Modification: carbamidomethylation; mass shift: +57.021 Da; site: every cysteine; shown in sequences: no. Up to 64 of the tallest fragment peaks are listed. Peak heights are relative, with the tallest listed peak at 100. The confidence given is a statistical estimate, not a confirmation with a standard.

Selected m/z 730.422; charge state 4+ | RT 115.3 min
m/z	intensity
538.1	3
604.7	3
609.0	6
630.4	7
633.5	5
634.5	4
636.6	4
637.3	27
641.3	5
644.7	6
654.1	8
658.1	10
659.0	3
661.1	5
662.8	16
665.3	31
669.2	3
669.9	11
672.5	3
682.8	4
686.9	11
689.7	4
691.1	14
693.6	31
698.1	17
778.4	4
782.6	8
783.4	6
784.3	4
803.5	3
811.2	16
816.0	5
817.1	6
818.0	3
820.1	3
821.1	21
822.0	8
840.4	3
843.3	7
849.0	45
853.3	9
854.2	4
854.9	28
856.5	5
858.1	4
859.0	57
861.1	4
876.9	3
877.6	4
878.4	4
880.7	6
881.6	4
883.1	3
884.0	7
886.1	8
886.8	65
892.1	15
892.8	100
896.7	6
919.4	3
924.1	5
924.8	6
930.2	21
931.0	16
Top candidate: DDVDKVIALALSHSRIGSKNNLLITIL
Match probability: 0.98
Runners-up: none found
Modified residues: none | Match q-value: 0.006 | Protein's organism: Schizosaccharomyces pombe | Neutral mass: 2917.659 Da | Residues whose order the peaks leave open: D1-A8, L9-R15, I16-L23, I24-L27
Fragment annotation: 811.2 is b15^2; 821.1 is b23^3; 856.5 is b8

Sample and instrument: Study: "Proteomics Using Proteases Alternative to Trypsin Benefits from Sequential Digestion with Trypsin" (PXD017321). Sample: Schizosaccharomyces pombe OY26. Sample details: strain: oy26; material: whole cell lysate; extract: in-gel digest with AspN. Cleavage enzyme: Asp-N. Instrument used: LTQ Orbitrap Elite. Fragmentation used: CID. MS2 resolution: low (0.5 m/z tolerance).